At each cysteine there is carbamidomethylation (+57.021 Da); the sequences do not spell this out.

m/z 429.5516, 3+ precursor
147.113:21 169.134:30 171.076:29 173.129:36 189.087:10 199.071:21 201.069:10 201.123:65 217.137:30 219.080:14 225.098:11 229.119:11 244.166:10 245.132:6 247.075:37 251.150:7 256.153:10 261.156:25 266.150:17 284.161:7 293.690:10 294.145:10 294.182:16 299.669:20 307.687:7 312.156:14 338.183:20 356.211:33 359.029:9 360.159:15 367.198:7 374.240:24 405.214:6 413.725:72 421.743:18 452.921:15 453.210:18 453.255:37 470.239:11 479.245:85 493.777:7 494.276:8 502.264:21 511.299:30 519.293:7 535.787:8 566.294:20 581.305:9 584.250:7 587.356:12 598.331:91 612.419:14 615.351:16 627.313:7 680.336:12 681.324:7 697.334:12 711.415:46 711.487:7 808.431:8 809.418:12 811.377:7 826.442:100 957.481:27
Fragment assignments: 147.113: y1; 173.129: int SL-CO; 189.087: a2; 199.071: b2-H2O; 201.123: int SL; 217.137: int LM-CO; 219.080: int MD-CO; 225.098: int SH; 229.119: int DL; 245.132: int LM; 247.075: int MD; 251.150: int HL; 256.153: y4²⁺; 261.156: y2; 299.669: y5²⁺; 312.156: b3-H2O; 338.183: int LSH; 356.211: y6²⁺; 360.159: int LMD; 374.240: y3; 405.214: y7-NH3²⁺; 413.725: y7²⁺; 453.210: int DLSH; 470.239: y8-H2O²⁺; 479.245: y8²⁺; 494.276: y4-NH3; 511.299: y4; 535.787: y9²⁺; 581.305: y5-NH3; 598.331: y5; 711.415: y6; 808.431: y7-H2O; 809.418: y7-NH3; 826.442: y7; 957.481: y8
Likeliest peptide: ESLMDLSHLNK (prob. 99%)
Modified residues: none | Elemental formula: C54H91N15O19S | Calculated mass: 1285.6336 Da | Precursor mass error: -0.5 ppm | Cleavages seen: 9 of 10 | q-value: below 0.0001 | Stretches of unproven order: E1-S2

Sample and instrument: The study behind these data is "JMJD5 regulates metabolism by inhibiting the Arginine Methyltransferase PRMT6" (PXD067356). Organisms in this study: Homo sapiens and Mus musculus. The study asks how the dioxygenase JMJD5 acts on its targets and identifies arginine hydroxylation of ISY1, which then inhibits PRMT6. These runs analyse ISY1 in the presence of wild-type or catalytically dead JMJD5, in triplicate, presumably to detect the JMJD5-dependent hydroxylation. Experimental condition: genotype: JMJD5 catalytically dead mutant. The proteins had been digested by trypsin. Recorded with HCD fragmentation (instrument: Orbitrap Fusion Lumos).